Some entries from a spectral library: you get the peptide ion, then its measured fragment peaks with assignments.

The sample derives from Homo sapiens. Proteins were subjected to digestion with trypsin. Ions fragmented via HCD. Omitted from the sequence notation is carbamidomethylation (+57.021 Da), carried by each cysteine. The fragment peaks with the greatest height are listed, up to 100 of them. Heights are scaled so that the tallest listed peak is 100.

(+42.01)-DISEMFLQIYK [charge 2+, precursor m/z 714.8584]
> Masse 120.0808 Int. 30 <immonium F>
> Masse 129.1018 Int. 12 <y1-H2O>
> Masse 130.0491 Int. 5 <a1>
> Masse 130.0655 Int. 8
> Masse 130.2560 Int. 4
> Masse 136.0751 Int. 32 <immonium Y>
> Masse 147.1123 Int. 16 <y1>
> Masse 185.1641 Int. 16
> Masse 201.1225 Int. 10
> Masse 213.1589 Int. 16
> Masse 235.1422 Int. 7
> Masse 237.1225 Int. 61
> Masse 258.1581 Int. 46
> Masse 265.1180 Int. 72
> Masse 271.1282 Int. 100 <b2>
> Masse 277.9436 Int. 7
> Masse 284.0068 Int. 9
> Masse 286.1540 Int. 29
> Masse 302.1753 Int. 9
> Masse 310.1756 Int. 34 <y2>
> Masse 313.0239 Int. 10
> Masse 342.1995 Int. 11
> Masse 352.1617 Int. 9
> Masse 369.1916 Int. 31
> Masse 387.2007 Int. 48
> Masse 408.6617 Int. 7
> Masse 423.2586 Int. 9 <y3>
> Masse 454.3038 Int. 7
> Masse 536.2670 Int. 7
> Masse 545.5284 Int. 9
> Masse 551.3268 Int. 9
> Masse 664.3942 Int. 9
> Masse 678.5933 Int. 8
> Masse 760.3954 Int. 18
> Masse 765.3106 Int. 11 <b6>
> Masse 812.4710 Int. 14
> Masse 907.4468 Int. 10
> Masse 1158.5835 Int. 40 <y9>
> Masse 1232.5975 Int. 10
P(correct): 99%

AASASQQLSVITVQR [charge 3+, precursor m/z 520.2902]
> Masse 115.0869 Int. 19 <a2>
> Masse 129.0655 Int. 3
> Masse 131.0811 Int. 3 <internal AS-CO>
> Masse 133.0859 Int. 7
> Masse 143.0816 Int. 21 <b2>
> Masse 149.0450 Int. 16
> Masse 150.0446 Int. 3
> Masse 159.0767 Int. 5 <internal AS>
> Masse 159.1128 Int. 6 <internal SV-CO>
> Masse 167.0555 Int. 22
> Masse 168.0557 Int. 6
> Masse 173.1290 Int. 5 <internal LS-CO>
> Masse 175.1190 Int. 12 <y1>
> Masse 185.0916 Int. 3
> Masse 185.1650 Int. 5
> Masse 187.1078 Int. 5 <internal SV>
> Masse 187.1432 Int. 3 <internal IT-CO>
> Masse 197.1277 Int. 2 <internal IT-H2O>
> Masse 201.1231 Int. 3 <internal LS>
> Masse 212.1032 Int. 7 <b3-H2O>
> Masse 215.1384 Int. 4 <internal IT>
> Masse 216.0979 Int. 7 <internal SQ>
> Masse 221.0835 Int. 3
> Masse 223.0636 Int. 6
> Masse 225.0421 Int. 2
> Masse 230.1129 Int. 7 <b3>
> Masse 239.0945 Int. 8
> Masse 249.6195 Int. 5
> Masse 257.1233 Int. 4 <internal QQ>
> Masse 267.1364 Int. 3
> Masse 269.1240 Int. 3
> Masse 281.0505 Int. 13
> Masse 283.0482 Int. 3
> Masse 283.1411 Int. 8 <b4-H2O>
> Masse 286.1503 Int. 7 <y2-NH3>
> Masse 299.0617 Int. 99
> Masse 301.0594 Int. 30
> Masse 301.1488 Int. 3 <b4>
> Masse 303.1779 Int. 13 <y2>
> Masse 308.6913 Int. 5 <y5^2>
> Masse 313.6466 Int. 3
> Masse 322.6535 Int. 5
> Masse 327.1284 Int. 4
> Masse 342.6693 Int. 2
> Masse 344.1559 Int. 8 <internal SQQ>
> Masse 344.9756 Int. 14
> Masse 346.9755 Int. 6
> Masse 349.2202 Int. 3 <y6-H2O^2>
> Masse 356.1545 Int. 2
> Masse 359.0288 Int. 10
> Masse 360.0286 Int. 12
> Masse 361.0273 Int. 5
> Masse 370.1718 Int. 4 <b5-H2O>
> Masse 374.1666 Int. 3 <internal SASQ>
> Masse 385.2176 Int. 3 <y3-NH3>
> Masse 388.1844 Int. 2 <b5>
> Masse 402.2459 Int. 26 <y3>
> Masse 405.1999 Int. 3
> Masse 413.7061 Int. 7
> Masse 415.0367 Int. 13
> Masse 416.0362 Int. 27
> Masse 417.0341 Int. 14
> Masse 464.9578 Int. 24
> Masse 465.9532 Int. 3
> Masse 474.9526 Int. 2
> Masse 479.9669 Int. 4
> Masse 484.2126 Int. 3
> Masse 487.9741 Int. 5
> Masse 496.9844 Int. 3
> Masse 498.2300 Int. 4 <b6-H2O>
> Masse 502.2232 Int. 5
> Masse 503.2937 Int. 100 <y4>
> Masse 513.3055 Int. 3 <y9-H2O^2>
> Masse 516.2402 Int. 7 <b6>
> Masse 528.2774 Int. 3
> Masse 533.2631 Int. 4
> Masse 555.2490 Int. 3
> Masse 577.3353 Int. 3 <y10-H2O^2>
> Masse 577.8326 Int. 3 <y10-NH3^2>
> Masse 597.3018 Int. 5
> Masse 599.3566 Int. 3 <y5-NH3>
> Masse 615.3148 Int. 5
> Masse 616.3785 Int. 98 <y5>
> Masse 626.2877 Int. 9 <b7-H2O>
> Masse 644.3000 Int. 17 <b7>
> Masse 668.3290 Int. 3
> Masse 684.3284 Int. 4
> Masse 715.4465 Int. 36 <y6>
> Masse 739.3718 Int. 5 <b8-H2O>
> Masse 757.3804 Int. 6 <b8>
> Masse 784.4604 Int. 3 <y7-H2O>
> Masse 802.4777 Int. 76 <y7>
> Masse 808.3988 Int. 5
> Masse 826.4045 Int. 15 <b9-H2O>
> Masse 844.4129 Int. 4 <b9>
> Masse 907.4636 Int. 3
> Masse 915.5595 Int. 16 <y8>
> Masse 925.4696 Int. 6 <b10-H2O>
> Masse 1026.6002 Int. 3 <y9-NH3>
> Masse 1043.6243 Int. 7 <y9>
P(correct): 99%

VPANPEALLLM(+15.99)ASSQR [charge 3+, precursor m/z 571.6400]
> Masse 110.0711 Int. 4
> Masse 120.0812 Int. 13
> Masse 129.1026 Int. 14
> Masse 130.0860 Int. 5
> Masse 136.0759 Int. 16
> Masse 141.1021 Int. 2 <internal PA-CO>
> Masse 147.1129 Int. 8
> Masse 159.0756 Int. 6 <internal AS>
> Masse 159.0904 Int. 2
> Masse 169.0968 Int. 5 <internal PA>
> Masse 169.1330 Int. 5 <a2>
> Masse 175.1193 Int. 16 <y1>
> Masse 180.1020 Int. 12
> Masse 191.0846 Int. 5 <internal M(+15.99)A-CO>
> Masse 197.1282 Int. 5 <b2>
> Masse 199.1809 Int. 9 <internal LL-CO>
> Masse 201.1227 Int. 2
> Masse 219.0790 Int. 4 <internal M(+15.99)A>
> Masse 227.1018 Int. 2 <internal PE>
> Masse 227.1752 Int. 8 <internal LL>
> Masse 249.1608 Int. 16
> Masse 261.1260 Int. 9 <internal LM(+15.99)>
> Masse 272.1734 Int. 2
> Masse 277.1555 Int. 9
> Masse 283.1405 Int. 14 <internal PAN>
> Masse 284.0082 Int. 2
> Masse 298.1396 Int. 8 <internal PEA>
> Masse 303.1759 Int. 4 <y2>
> Masse 310.1746 Int. 5
> Masse 316.1624 Int. 13 <y6-CH4SO^2>
> Masse 329.1924 Int. 2
> Masse 339.1533 Int. 2 <y6-H2O^2>
> Masse 340.1737 Int. 4
> Masse 345.2223 Int. 2
> Masse 348.1593 Int. 14 <y6^2>
> Masse 348.1966 Int. 3
> Masse 372.7028 Int. 6 <y7-CH4SO^2>
> Masse 374.2090 Int. 2 <internal LLM(+15.99)>
> Masse 382.2117 Int. 7 <b4>
> Masse 390.2094 Int. 20 <y3>
> Masse 404.7026 Int. 13 <y7^2>
> Masse 411.2228 Int. 6 <internal PEAL>
> Masse 421.7278 Int. 5
> Masse 453.2561 Int. 9
> Masse 460.2120 Int. 2 <y4-NH3>
> Masse 477.2420 Int. 49 <y4>
> Masse 482.2975 Int. 2
> Masse 509.2338 Int. 7 <internal PANPE>
> Masse 509.7975 Int. 2
> Masse 510.2981 Int. 13
> Masse 516.2891 Int. 4
> Masse 517.2844 Int. 8
> Masse 517.6146 Int. 9
> Masse 524.3075 Int. 8 <internal PEALL>
> Masse 530.2663 Int. 6 <y5-H2O>
> Masse 531.2500 Int. 2 <y5-NH3>
> Masse 548.2795 Int. 100 <y5>
> Masse 550.2932 Int. 7
> Masse 558.2596 Int. 2
> Masse 562.7996 Int. 2
> Masse 567.2738 Int. 5
> Masse 580.2756 Int. 9 <internal PANPEA>
> Masse 583.3146 Int. 4
> Masse 604.2905 Int. 6
> Masse 608.3001 Int. 5 <b6>
> Masse 614.2918 Int. 2
> Masse 623.3871 Int. 8
> Masse 631.3163 Int. 62 <y6-CH4SO>
> Masse 634.3487 Int. 6
> Masse 662.3108 Int. 2 <b7-NH3>
> Masse 665.3579 Int. 2
> Masse 671.3801 Int. 2
> Masse 676.3280 Int. 5
> Masse 677.2992 Int. 4 <y6-H2O>
> Masse 679.3414 Int. 30 <b7>
> Masse 693.3554 Int. 20
> Masse 695.3130 Int. 75 <y6>
> Masse 719.3502 Int. 5
> Masse 727.3807 Int. 4
> Masse 744.3996 Int. 29 <y7-CH4SO>
> Masse 746.4030 Int. 2
> Masse 747.3945 Int. 3
> Masse 754.3528 Int. 2
> Masse 764.4317 Int. 8 <a8>
> Masse 768.4367 Int. 4
> Masse 775.3949 Int. 11 <b8-NH3>
> Masse 776.4077 Int. 4
> Masse 789.4122 Int. 2
> Masse 792.4249 Int. 56 <b8>
> Masse 794.4191 Int. 7
> Masse 806.4431 Int. 15
> Masse 808.3968 Int. 27 <y7>
> Masse 842.4498 Int. 2
> Masse 857.4755 Int. 2
> Masse 867.4272 Int. 9
> Masse 888.4951 Int. 8
> Masse 905.5106 Int. 43 <b9>
> Masse 921.4875 Int. 5 <y8>
> Masse 1018.5826 Int. 6 <b10>
> Masse 1030.4735 Int. 2
P(correct): 99%

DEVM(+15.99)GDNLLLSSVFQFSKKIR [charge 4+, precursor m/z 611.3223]
> Masse 111.1634 Int. 1
> Masse 111.1720 Int. 2
> Masse 120.0808 Int. 18 <immonium F>
> Masse 129.1021 Int. 4
> Masse 141.5494 Int. 1
> Masse 147.1125 Int. 2
> Masse 149.6644 Int. 1
> Masse 151.1467 Int. 1
> Masse 159.1127 Int. 3 <internal SV-CO>
> Masse 162.5034 Int. 2
> Masse 165.1015 Int. 2
> Masse 166.0857 Int. 5
> Masse 173.1280 Int. 2 <internal LS-CO>
> Masse 175.1185 Int. 19 <y1>
> Masse 175.1305 Int. 1
> Masse 181.0602 Int. 5
> Masse 187.1078 Int. 3 <internal SV>
> Masse 199.1799 Int. 11 <internal LL-CO>
> Masse 201.1224 Int. 4 <internal LS>
> Masse 205.0643 Int. 2 <internal M(+15.99)G>
> Masse 213.9922 Int. 2
> Masse 217.0815 Int. 25 <a2>
> Masse 219.1494 Int. 3
> Masse 221.0843 Int. 4
> Masse 227.1740 Int. 4 <internal LL>
> Masse 228.1325 Int. 2 <internal NL>
> Masse 239.0944 Int. 3
> Masse 245.0765 Int. 42 <b2>
> Masse 247.1098 Int. 3 <internal VM(+15.99)>
> Masse 252.1319 Int. 4
> Masse 256.1282 Int. 17 <internal SSV-H2O>
> Masse 259.1066 Int. 2
> Masse 270.1437 Int. 9
> Masse 274.1390 Int. 3 <internal SSV>
> Masse 276.1330 Int. 11 <internal FQ>
> Masse 284.0087 Int. 14
> Masse 285.0077 Int. 10
> Masse 288.2021 Int. 11 <y2>
> Masse 298.1391 Int. 2
> Masse 299.0612 Int. 9
> Masse 308.1219 Int. 2
> Masse 313.0247 Int. 18
> Masse 320.0890 Int. 2 <internal M(+15.99)GD>
> Masse 341.2165 Int. 3 <internal NLL>
> Masse 344.1437 Int. 9 <b3>
> Masse 355.0696 Int. 39
> Masse 356.1124 Int. 4
> Masse 358.1410 Int. 4
> Masse 369.2105 Int. 2
> Masse 371.1068 Int. 3
> Masse 375.2002 Int. 3 <internal VFQ>
> Masse 389.7482 Int. 2 <y6^2>
> Masse 400.1877 Int. 2
> Masse 416.2982 Int. 17 <y3>
> Masse 434.1328 Int. 5 <internal M(+15.99)GDN>
> Masse 444.7716 Int. 3 <y7-H2O^2>
> Masse 445.2676 Int. 5 <y7-NH3^2>
> Masse 445.6829 Int. 3
> Masse 454.9726 Int. 5
> Masse 479.9776 Int. 3
> Masse 491.1797 Int. 9 <b4>
> Masse 509.7896 Int. 4
> Masse 527.3132 Int. 49 <y8^2>
> Masse 533.2032 Int. 5
> Masse 544.3917 Int. 9 <y4>
> Masse 547.2157 Int. 4
> Masse 559.2286 Int. 3
> Masse 576.8492 Int. 22 <y9^2>
> Masse 582.2747 Int. 3
> Masse 620.3638 Int. 40 <y10^2>
> Masse 631.4247 Int. 26 <y5>
> Masse 646.2853 Int. 3
> Masse 648.3068 Int. 3
> Masse 654.8773 Int. 8 <y11-H2O^2>
> Masse 655.3725 Int. 9 <y11-NH3^2>
> Masse 663.8780 Int. 100 <y11^2>
> Masse 711.4186 Int. 9 <y12-H2O^2>
> Masse 711.9068 Int. 8 <y12-NH3^2>
> Masse 713.2762 Int. 3 <b7-CH4SO>
> Masse 720.4201 Int. 91 <y12^2>
> Masse 776.9613 Int. 28 <y13^2>
> Masse 777.2737 Int. 17 <b7>
> Masse 777.4577 Int. 31 <y13^2+i>
> Masse 778.4880 Int. 46 <y6>
> Masse 826.3536 Int. 9 <b8-CH4SO>
> Masse 872.3486 Int. 4 <b8-H2O>
> Masse 873.3279 Int. 10 <b8-NH3>
> Masse 889.5260 Int. 4 <y7-NH3>
> Masse 890.3525 Int. 35 <b8>
> Masse 890.5204 Int. 5 <y15^2>
> Masse 906.5499 Int. 32 <y7>
> Masse 977.0487 Int. 9
> Masse 986.4263 Int. 4
> Masse 1037.6160 Int. 3
> Masse 1053.6150 Int. 37 <y8>
> Masse 1055.6000 Int. 4
> Masse 1152.6791 Int. 9 <y9>
> Masse 1239.7148 Int. 3 <y10>
> Masse 1248.1215 Int. 3
> Masse 2468.2173 Int. 3
P(correct): 99%